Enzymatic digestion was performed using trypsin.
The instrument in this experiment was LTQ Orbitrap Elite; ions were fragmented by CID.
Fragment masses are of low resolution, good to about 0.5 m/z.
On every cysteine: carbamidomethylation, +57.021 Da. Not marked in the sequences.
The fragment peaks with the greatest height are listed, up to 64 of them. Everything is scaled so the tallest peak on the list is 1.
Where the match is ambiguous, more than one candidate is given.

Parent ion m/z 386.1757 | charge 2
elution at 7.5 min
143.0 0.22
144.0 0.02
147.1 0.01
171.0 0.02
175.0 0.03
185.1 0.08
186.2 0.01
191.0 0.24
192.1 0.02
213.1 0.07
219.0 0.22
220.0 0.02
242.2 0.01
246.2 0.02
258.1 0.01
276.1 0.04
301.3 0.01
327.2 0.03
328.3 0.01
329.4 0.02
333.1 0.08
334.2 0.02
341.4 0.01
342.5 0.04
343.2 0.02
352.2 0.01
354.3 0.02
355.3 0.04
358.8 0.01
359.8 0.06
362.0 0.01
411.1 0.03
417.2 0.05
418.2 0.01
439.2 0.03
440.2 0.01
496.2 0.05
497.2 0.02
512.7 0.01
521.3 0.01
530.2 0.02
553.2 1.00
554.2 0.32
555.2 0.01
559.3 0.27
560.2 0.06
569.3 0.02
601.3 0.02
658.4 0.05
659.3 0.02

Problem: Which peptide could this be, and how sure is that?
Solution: SMGYSAR (prob. 99%)

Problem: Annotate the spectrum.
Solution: 175.0 is y1, 191.0 is a2, 219.0 is b2, 276.1 is b3, 333.1 is y3, 411.1 is a4, 439.2 is b4, 496.2 is y4, 497.2 is y4 13C, 553.2 is y5, 554.2 is y5 13C